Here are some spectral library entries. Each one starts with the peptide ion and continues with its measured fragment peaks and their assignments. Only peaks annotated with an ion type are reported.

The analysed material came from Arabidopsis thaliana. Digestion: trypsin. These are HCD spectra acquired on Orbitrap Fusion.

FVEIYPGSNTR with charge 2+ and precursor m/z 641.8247
'120.080': 23 <imm. F>; '136.075': 9 <imm. Y>; '175.119': 3 <y1+>; '215.139': 11 <int(EI-CO)>; '219.149': 51 <a2+>
'229.118': 4 <int(VE)>; '243.133': 6 <int(EI)>; '247.144': 34 <b2+>; '249.159': 2 <int(IY-CO)>; '277.153': 1 <int(IY)>
'316.161': 13 <y6++>; '342.203': 3 <int(VEI)>; '348.191': 2 <a3+>; '376.186': 41 <b3+>; '397.693': 5 <y7++>
'461.274': 4 <a4+>; '489.270': 7 <b4+>; '534.258': 5 <y5+>; '614.289': 7 <y6-NH3+>; '631.314': 100 <y6+>
'776.364': 3 <y7-H2O+>; '777.355': 3 <y7-NH3+>; '794.377': 62 <y7+>; '907.459': 27 <y8+>; '1018.493': 4 <y9-H2O+>
'1036.501': 44 <y9+>; '1135.568': 2 <y10+>
Certainty: 99%

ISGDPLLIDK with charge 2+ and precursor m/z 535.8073
'86.097': 100 <imm. L/I>; '129.103': 16 <y1-H2O+>; '173.130': 17 <a2+>; '201.125': 18 <b2+>; '262.141': 16 <y2+>
'375.233': 15 <y3+>; '488.316': 13 <y4+>; '552.350': 10 <int(PLLID)>; '583.313': 13 <b6+>; '696.404': 13 <b7+>
'698.457': 55 <y6+>; '870.494': 17 <y8+>; '957.542': 52 <y9+>
Certainty: 99%

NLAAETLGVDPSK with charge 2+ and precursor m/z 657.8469
'129.101': 6 <y1-H2O+>; '171.113': 6 <int(LG)>; '200.139': 100 <a2+>; '228.134': 72 <b2+>; '234.144': 6 <y2+>
'282.145': 13 <b3-NH3+>; '299.172': 37 <b3+>; '331.198': 68 <y3+>; '446.226': 29 <y4+>; '602.316': 34 <y6+>
'715.401': 19 <y7+>; '816.449': 21 <y8+>; '927.490': 12 <y9-H2O+>; '945.492': 34 <y9+>; '1016.527': 54 <y10+>
'1087.565': 84 <y11+>
Certainty: 99%